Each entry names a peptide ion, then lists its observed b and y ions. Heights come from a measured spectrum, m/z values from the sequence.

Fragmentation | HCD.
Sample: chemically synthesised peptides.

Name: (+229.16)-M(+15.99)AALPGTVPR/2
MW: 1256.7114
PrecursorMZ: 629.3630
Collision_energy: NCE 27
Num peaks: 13
175.119 37 y1
272.172 65 y2
371.240 12 y3
377.206 79 b1
448.243 18 b2
519.280 33 b3
626.362 100 y6
632.364 86 b4
739.446 19 y7
810.483 19 y8
881.520 51 y9
887.486 7 b7
986.554 25 b8

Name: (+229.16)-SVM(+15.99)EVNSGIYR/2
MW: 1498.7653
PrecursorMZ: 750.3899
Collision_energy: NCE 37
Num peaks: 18
175.119 89 y1
317.202 100 b1
338.182 17 y2
416.271 54 b2
451.266 6 y3
508.288 33 y4
563.306 15 b3
595.320 20 y5
692.349 42 b4
791.417 18 b5
808.431 56 y7
905.460 6 b6
937.474 33 y8
992.492 9 b7
1049.513 17 b8
1084.509 3 y9
1162.598 5 b9
1325.661 3 b10

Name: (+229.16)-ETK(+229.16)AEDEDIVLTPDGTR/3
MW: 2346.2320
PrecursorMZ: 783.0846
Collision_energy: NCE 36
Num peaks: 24
175.119 11 y1
333.188 54 y3
359.213 3 b1
409.263 2 b3(2+)
444.781 3 b4(2+)
509.303 11 b5(2+)
545.268 11 y5
566.816 38 b6(2+)
631.337 6 b7(2+)
646.315 10 y6
688.851 100 b8(2+)
745.393 46 b9(2+)
759.400 14 y7
794.927 42 b10(2+)
851.469 18 b11(2+)
858.468 13 y8
901.993 8 b12(2+)
971.552 13 y9
995.021 3 y16(2+)
1008.033 5 b14(2+)
1086.579 10 y10
1087.068 6 b16(2+)
1215.622 9 y11
1330.649 2 y12

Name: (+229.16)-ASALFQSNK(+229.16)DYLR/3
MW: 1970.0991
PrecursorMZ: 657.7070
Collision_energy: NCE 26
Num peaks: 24
175.119 18 y1
288.203 2 y2
301.207 4 b1
388.239 2 b2
451.266 46 y3
459.276 3 b3
462.279 1 y5(2+)
562.817 2 y7(2+)
566.293 1 y4
572.361 11 b4
626.846 2 y8(2+)
700.380 3 y9(2+)
703.414 7 b9(2+)
719.429 5 b5
756.922 3 y10(2+)
760.927 100 b10(2+)
792.441 3 y11(2+)
835.957 12 y12(2+)
842.459 11 b11(2+)
847.488 4 b6
899.001 31 b12(2+)
934.520 2 b7
1037.594 2 y6
1124.626 2 y7

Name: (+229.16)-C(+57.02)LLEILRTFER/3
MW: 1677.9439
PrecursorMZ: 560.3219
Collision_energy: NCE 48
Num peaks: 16
175.119 96 y1
226.119 3 y3(2+)
304.162 5 y2
354.693 3 y5(2+)
390.201 100 b1
411.235 3 y6(2+)
451.230 12 y3
467.777 16 y7(2+)
503.285 76 b2
552.278 29 y4
564.344 6 b7(2+)
588.840 4 y9(2+)
616.369 51 b3
645.382 9 y10(2+)
745.412 62 b4
858.496 10 b5

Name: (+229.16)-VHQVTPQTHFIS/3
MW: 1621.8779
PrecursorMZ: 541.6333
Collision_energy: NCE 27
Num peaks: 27
106.050 1 y1
110.071 10 imm H
219.134 5 y2
233.652 4 b2(2+)
297.682 100 b3(2+)
329.239 4 b1
347.216 52 b4(2+)
366.202 2 y3
397.740 41 b5(2+)
415.214 15 y7(2+)
465.738 2 y8(2+)
466.298 36 b2
503.261 4 y4
510.295 5 b7(2+)
515.272 2 y9(2+)
560.819 10 b8(2+)
594.356 15 b3
604.309 3 y5
629.349 20 b9(2+)
693.424 5 b4
702.883 6 b10(2+)
732.367 2 y6
794.472 11 b5
829.420 46 y7
930.468 19 y8
1019.584 2 b7
1029.536 6 y9

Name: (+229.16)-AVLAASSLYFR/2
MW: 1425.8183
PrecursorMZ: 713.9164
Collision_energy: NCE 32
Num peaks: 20
175.119 66 y1
301.207 100 b1
322.187 9 y2
400.276 96 b2
485.251 7 y3
513.360 59 b3
584.397 45 b4
598.335 6 y4
655.434 31 b5
685.367 10 y5
742.466 21 b6
772.399 22 y6
829.498 42 b7
843.436 39 y7
914.473 72 y8
942.582 35 b8
1027.557 92 y9
1105.646 35 b9
1126.625 71 y10
1252.714 17 b10

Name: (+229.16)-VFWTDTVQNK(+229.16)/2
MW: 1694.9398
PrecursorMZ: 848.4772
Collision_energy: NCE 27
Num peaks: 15
329.239 100 b1
376.276 41 y1
476.307 54 b2
490.319 21 y2
618.377 32 y3
662.386 18 b3
717.446 11 y4
763.434 14 b4
818.493 56 y5
878.461 37 b5
933.520 17 y6
979.509 8 b6
1034.568 22 y7
1220.647 10 y8
1367.716 8 y9

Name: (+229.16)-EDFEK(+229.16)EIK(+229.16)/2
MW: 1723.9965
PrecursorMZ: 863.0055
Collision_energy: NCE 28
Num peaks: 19
359.213 12 b1
376.276 45 y1
474.240 43 b2
488.334 21 y4(2+)
489.360 27 y2
618.402 8 y3
618.829 11 b6(2+)
621.308 6 b3
626.389 100 y6(2+)
675.371 26 b7(2+)
683.903 31 y7(2+)
750.351 20 b4
975.660 19 y4
1104.703 6 y5
1107.609 7 b5
1236.651 12 b6
1251.771 21 y6
1349.735 8 b7
1366.798 7 y7